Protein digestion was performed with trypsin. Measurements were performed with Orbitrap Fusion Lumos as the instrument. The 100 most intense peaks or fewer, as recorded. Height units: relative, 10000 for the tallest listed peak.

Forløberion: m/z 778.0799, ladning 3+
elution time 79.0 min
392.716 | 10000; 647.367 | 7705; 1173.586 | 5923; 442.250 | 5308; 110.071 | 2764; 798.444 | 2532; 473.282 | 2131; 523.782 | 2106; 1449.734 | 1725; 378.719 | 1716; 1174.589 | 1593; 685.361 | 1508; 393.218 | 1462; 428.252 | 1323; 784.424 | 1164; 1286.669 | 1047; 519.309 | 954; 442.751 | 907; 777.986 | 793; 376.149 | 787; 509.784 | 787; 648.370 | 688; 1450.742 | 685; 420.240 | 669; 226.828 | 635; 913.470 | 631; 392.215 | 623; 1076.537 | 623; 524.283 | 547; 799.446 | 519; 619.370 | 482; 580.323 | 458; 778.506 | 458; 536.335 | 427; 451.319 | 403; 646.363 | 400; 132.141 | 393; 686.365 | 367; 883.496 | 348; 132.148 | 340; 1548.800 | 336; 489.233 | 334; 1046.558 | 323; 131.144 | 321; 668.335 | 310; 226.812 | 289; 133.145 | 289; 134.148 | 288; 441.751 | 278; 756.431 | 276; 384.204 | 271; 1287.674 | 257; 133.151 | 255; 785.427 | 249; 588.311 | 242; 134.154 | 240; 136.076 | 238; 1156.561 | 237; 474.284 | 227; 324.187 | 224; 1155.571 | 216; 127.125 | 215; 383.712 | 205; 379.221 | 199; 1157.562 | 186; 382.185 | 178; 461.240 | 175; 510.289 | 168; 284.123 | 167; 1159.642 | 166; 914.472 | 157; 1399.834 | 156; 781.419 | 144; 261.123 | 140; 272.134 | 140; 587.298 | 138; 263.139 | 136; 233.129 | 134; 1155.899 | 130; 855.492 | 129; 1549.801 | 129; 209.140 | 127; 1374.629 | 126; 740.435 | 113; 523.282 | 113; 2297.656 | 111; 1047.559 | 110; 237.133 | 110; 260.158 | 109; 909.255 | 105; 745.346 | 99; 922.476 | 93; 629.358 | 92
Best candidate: [TMTpro]-DVQHVYLPYDLPDALNR
P(correct): 99%
Error: -0.2 ppm | Intensity explained: 86% | Bond coverage: 13 of 16
Assigned peaks: imm H at 110.071, reporter ion at 127.125, reporter ion at 131.144, reporter ion at 132.141, reporter ion at 132.148, reporter ion at 133.145, reporter ion at 133.151, reporter ion at 134.148, reporter ion at 134.154, imm Y at 136.076, int(HV-CO) at 209.140, int(PY-CO) at 233.129, int(HV) at 237.133, int(PY) at 261.123, int(VY) at 263.139, y(2)-NH3 at 272.134, int(PDA) at 284.123, int(PYD) at 376.149, b(4)-H2O++ at 383.712, b(4)-NH3++ at 384.204, b(4)++ at 392.716, b(4)++ M+1 at 393.218, b(1) at 420.240, b(5)++ at 442.250, b(5)++ M+1 at 442.751, y(4) at 473.282, y(4) M+1 at 474.284, int(LPYD) at 489.233, b(2) at 519.309, b(6)++ at 523.782, b(6)++ M+1 at 524.283, b(7)++ at 580.323, y(10)++ at 587.298, y(5) at 588.311, a(3) at 619.370, b(3)-H2O at 629.358, b(3) at 647.367, b(3) M+1 at 648.370, y(6)-NH3 at 668.335, y(6) at 685.361, y(6) M+1 at 686.365, a(4) at 756.431, y(7)-NH3 at 781.419, b(4) at 784.424, b(4) M+1 at 785.427, y(7) at 798.444, y(7) M+1 at 799.446, b(5) at 883.496, y(8) at 913.470, y(8) M+1 at 914.472, b(6) at 1046.558, b(6) M+1 at 1047.559, y(9) at 1076.537, y(10)-H2O at 1155.571, y(10)-NH3 at 1156.561, y(10)-NH3 M+1 at 1157.562, b(7) at 1159.642, y(10) at 1173.586, y(10) M+1 at 1174.589, y(11) at 1286.669, y(11) M+1 at 1287.674, y(12) at 1449.734, y(12) M+1 at 1450.742, y(13) at 1548.800, y(13) M+1 at 1549.801